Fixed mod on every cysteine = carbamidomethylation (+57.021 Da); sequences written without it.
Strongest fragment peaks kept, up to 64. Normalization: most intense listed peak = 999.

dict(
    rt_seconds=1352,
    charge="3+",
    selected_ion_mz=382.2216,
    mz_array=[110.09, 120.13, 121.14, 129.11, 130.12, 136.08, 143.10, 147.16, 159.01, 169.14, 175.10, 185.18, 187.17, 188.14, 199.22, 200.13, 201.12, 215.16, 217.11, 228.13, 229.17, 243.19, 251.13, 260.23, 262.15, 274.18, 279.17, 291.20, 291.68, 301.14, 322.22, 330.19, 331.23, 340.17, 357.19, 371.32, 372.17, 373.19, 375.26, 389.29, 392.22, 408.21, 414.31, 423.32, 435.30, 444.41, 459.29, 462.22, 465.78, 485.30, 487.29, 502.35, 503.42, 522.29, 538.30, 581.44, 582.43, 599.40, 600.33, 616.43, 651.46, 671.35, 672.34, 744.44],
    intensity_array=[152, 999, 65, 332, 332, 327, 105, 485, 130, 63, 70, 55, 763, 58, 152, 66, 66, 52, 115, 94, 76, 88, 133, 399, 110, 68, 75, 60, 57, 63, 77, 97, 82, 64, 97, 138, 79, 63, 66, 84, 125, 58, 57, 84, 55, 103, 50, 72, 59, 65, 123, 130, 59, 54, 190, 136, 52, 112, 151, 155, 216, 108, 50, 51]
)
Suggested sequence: TLDAYHLALK
Est. probability: 90%
Could also be: VDDSLLLLEK, probability 10%
The fragments do not clearly separate these candidates.
Error: +12.4 ppm; Explained intensity: 37%; Order taken from the database: L7-A8
Peaks accounted for (first sequence): 187.17: a2, 147.16: y1, 260.23: y2, 129.11: y1-H2O, 136.08: imm Y, 110.09: imm H, 581.44: y5, 444.41: y4, 330.19: b3, 243.19: y2-NH3, 291.20: y5^2, 465.78: y8^2, 522.29: y9^2, 215.16: b2, 582.43: y5 13C, 744.44: y6

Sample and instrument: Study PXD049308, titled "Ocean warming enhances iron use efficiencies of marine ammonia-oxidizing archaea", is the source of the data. Species sampled: Nitrosopumilus maritimus SCM1. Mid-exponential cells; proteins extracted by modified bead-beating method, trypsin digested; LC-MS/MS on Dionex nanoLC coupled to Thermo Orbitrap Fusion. Conditions of this sample: strain: SCM1; material: whole cells; medium: trace metal clean medium with 1 mM ammonia. The digesting enzyme was trypsin. Acquisition instrument: Orbitrap Fusion. The fragment scans are low resolution (about ±0.5 m/z).